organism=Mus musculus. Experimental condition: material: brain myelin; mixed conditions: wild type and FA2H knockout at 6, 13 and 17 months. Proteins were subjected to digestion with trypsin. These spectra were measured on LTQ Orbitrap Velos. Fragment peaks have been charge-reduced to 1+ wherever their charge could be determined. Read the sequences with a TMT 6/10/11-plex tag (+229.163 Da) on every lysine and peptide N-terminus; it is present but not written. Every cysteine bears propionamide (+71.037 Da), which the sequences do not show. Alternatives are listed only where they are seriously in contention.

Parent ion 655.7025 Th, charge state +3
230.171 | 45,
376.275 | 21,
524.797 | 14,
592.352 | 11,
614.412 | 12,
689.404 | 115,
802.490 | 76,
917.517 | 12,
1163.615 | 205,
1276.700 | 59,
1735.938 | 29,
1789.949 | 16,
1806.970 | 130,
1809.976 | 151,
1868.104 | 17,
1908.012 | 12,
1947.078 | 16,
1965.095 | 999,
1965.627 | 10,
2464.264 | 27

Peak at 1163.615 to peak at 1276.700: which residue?
Subtraction gives 113.085, which matches the residue mass of leucine or isoleucine (L/I) (113.084).

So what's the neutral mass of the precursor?
(m/z − 1.00728) × 3 = 1964.086 Da.

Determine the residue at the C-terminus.
That is lysine (K).

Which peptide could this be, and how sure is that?
SACKEDIPSEK - 99%

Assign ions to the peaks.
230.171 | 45 tag ion,
376.275 | 21 y1,
524.797 | 14 b5^2,
592.352 | 11 y3,
614.412 | 12 n/a,
689.404 | 115 y4,
802.490 | 76 y5,
917.517 | 12 y6,
1163.615 | 205 b6,
1276.700 | 59 b7,
1735.938 | 29 n/a,
1789.949 | 16 n/a,
1806.970 | 130 n/a,
1809.976 | 151 n/a,
1868.104 | 17 n/a,
1908.012 | 12 n/a,
1947.078 | 16 n/a,
1965.095 | 999 precursor,
1965.627 | 10 n/a,
2464.264 | 27 n/a

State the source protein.
Astrocytic phosphoprotein PEA-15 (Pea15, Q62048), residues 25 to 35; number of other genes with the same peptide: 1.

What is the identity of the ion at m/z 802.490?
The ion at m/z 802.490 is y5, corresponding to the last 5 residues (IPSEK), charge 1+.

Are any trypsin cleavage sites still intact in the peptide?
missed=1; after K4.